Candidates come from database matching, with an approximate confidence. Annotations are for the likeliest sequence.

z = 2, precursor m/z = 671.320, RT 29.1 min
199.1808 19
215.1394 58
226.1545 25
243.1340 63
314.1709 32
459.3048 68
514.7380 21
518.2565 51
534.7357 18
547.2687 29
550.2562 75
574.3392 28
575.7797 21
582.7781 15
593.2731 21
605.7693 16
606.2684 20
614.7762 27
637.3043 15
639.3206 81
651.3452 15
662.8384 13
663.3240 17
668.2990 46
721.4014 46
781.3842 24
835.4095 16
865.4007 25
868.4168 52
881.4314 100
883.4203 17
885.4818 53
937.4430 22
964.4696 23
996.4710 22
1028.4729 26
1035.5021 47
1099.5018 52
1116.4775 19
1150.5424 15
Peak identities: y7 (881.43) | parent-CH4SO(2+) (639.32) | y9(2+) (550.26) | y4 (459.30) | b2 (243.13) | a2 (215.14) | y9 (1099.50) | y9-CH4SO(2+) (518.26) | y9-CH4SO (1035.50) | y6 (721.40) | b3 (314.17) | y5 (574.34) | y10(2+) (614.78) | y8 (1028.47) | y8-CH4SO (964.47) | y8(2+) (514.74) | y10-NH3(2+) (606.27) | y10-H2O(2+) (605.77) | y10-CH4SO(2+) (582.78)
Best hit: LEAM[Oxidation]C[Carbamidomethyl]FDGVKR
Estimated confidence: 99%
Modifications: oxidation on M4 and carbamidomethylation on C5
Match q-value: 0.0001
Taxon: Homo sapiens
Order taken from the database: G8-R11
Probably co-isolated: STGPGASLGTGYDR, charge 2, m/z 669.82; its peaks: y6 (668.30) | y7 (781.38) | y8 (868.42) | y10 (996.47)

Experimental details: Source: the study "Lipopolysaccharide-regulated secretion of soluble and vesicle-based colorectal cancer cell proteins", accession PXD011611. The sample was sourced from Homo sapiens. Sample conditions: health: colorectal cancer. Enzymatic digestion was performed using trypsin. MS2 spectra: HCD, acquired on Q Exactive.